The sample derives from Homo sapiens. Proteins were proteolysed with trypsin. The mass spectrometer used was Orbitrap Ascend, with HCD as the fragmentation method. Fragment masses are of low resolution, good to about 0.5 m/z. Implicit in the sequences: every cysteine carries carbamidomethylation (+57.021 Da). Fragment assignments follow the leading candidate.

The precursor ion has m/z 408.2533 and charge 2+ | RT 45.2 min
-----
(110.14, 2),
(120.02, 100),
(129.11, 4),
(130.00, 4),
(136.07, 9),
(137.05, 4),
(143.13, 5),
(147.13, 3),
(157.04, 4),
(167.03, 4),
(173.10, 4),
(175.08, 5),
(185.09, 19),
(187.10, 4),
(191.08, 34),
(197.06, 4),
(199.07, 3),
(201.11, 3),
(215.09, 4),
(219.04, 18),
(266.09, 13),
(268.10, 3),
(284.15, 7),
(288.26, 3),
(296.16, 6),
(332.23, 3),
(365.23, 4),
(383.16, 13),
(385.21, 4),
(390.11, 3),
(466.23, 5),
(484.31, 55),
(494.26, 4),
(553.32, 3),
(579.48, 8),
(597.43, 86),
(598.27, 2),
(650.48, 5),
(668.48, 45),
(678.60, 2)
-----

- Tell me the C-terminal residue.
  Arginine, symbol R.

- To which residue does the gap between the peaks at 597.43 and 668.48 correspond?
  That is a gap of 71.05, so it matches alanine (A) (residue mass 71.04).

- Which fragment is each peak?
  597.43 y5, 484.31 y4, 668.48 y6, 191.08 a2, 185.09 y1, 219.04 b2, 266.09 y2-H2O, 383.16 y3, 284.15 y2, 650.48 y6-H2O, 466.23 y4-H2O, 365.23 y3-H2O, 167.03 y1-H2O, 201.11 b2-H2O, 332.23 b3, 598.27 y5+i

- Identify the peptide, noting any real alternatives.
  FALTVVR[Label:13C(6)15N(4)]
Estimated confidence: 0.99

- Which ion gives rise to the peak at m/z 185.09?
  The annotation at m/z 185.09 is y1, which stands for the last residue (R), charge 1+.

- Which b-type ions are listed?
  b2 and b3.